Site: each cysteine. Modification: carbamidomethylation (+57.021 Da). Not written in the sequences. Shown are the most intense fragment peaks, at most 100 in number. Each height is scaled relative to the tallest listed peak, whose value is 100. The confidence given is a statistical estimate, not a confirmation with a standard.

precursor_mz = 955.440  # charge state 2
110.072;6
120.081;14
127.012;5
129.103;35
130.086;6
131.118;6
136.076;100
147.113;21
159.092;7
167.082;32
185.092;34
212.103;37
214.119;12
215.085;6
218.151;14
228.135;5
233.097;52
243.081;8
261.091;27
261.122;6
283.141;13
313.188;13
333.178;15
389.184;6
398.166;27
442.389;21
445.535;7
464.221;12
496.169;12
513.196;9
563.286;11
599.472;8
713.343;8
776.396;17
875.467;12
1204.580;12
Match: EMYPNADDVVNVVMDAK
Posterior probability: 0.99
Modifications: none
Formula: C81H128N20O29S2
Matched intensity: 72%
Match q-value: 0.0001
Protein match: Lipoprotein (FUT82_05615, A0A0B7GZU0)
Position in protein: 72-88
Observed mass: 1908.865 Da
Residues the ladder does not order: E1-M2, Y3-A6, D7-V9, N11-V12
Peak labels: immonium Y 136.076 | a2 233.097 | internal PN 212.103 | y1-H2O 129.103 | b2 261.091 | internal PNAD 398.166 | y1 147.113 | y7 776.396 | y3 333.178 | y2 218.151 | internal PNA 283.141 | internal VVN 313.188 | y11 1204.580 | y4 464.221 | internal VN 214.119 | y8 875.467 | y5 563.286 | internal PNADD 513.196 | b2-H2O 243.081 | internal YP 261.122 | y1-NH3 130.086

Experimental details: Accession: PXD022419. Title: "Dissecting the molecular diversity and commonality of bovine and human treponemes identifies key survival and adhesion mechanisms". The sample: material: cell pellet. Digestion was done with trypsin. Instrument | Q Exactive.